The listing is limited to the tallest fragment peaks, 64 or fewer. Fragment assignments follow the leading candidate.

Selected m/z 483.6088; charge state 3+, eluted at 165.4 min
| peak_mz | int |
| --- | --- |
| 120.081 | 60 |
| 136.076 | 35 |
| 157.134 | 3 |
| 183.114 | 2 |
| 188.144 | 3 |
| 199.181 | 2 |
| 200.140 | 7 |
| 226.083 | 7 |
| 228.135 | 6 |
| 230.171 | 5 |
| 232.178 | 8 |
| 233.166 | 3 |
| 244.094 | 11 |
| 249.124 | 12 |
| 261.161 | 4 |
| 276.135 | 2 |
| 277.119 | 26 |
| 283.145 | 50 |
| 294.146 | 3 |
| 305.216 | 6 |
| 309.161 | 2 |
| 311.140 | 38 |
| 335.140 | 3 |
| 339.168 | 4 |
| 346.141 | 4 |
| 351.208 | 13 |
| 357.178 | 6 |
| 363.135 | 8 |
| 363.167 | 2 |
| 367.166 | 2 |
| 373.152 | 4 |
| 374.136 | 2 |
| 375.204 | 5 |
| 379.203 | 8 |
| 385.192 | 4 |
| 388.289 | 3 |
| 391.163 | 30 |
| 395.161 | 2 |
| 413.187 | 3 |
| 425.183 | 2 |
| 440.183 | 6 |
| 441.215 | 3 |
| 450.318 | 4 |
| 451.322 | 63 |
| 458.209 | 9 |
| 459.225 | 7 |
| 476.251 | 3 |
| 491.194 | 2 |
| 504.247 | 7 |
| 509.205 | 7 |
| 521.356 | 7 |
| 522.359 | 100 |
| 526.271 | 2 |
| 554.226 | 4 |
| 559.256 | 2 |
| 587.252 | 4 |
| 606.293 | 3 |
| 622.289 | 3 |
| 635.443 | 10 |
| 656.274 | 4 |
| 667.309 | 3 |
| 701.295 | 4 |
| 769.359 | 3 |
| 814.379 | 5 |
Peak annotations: 451.322 [y1], 522.359 [y2], 635.443 [y3], 311.140 [b2], 458.209 [b3], 587.252 [b4], 701.295 [b5], 814.379 [b6], 283.145 [a2], 559.256 [a4], 200.140 [int. NL-CO], 226.083 [int. EN-H2O], 228.135 [int. NL], 244.094 [int. EN], 249.124 [int. FE-CO], 277.119 [int. FE], 339.168 [int. ENL-H2O], 357.178 [int. ENL], 373.152 [int. FEN-H2O], 391.163 [int. FEN], 440.183 [int. YFE], 504.247 [int. FENL], 554.226 [int. YFEN], 120.081 [F immonium], 136.076 [Y immonium], 305.216 [tag ion]
Best hit: FYFENLLAK(+304.21)
Confidence in the match: 99%
Modifications: a TMTpro tag on K9
Mass error: +0.7 ppm
Taxon: Mus musculus
Neutral mass: 1447.805 Da
Stretches of unproven order: F1-Y2

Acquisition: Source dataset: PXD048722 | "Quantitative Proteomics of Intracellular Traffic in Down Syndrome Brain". The biological source of the sample is Mus musculus. Enzymatic digestion was performed using trypsin. Source instrument: Orbitrap Fusion.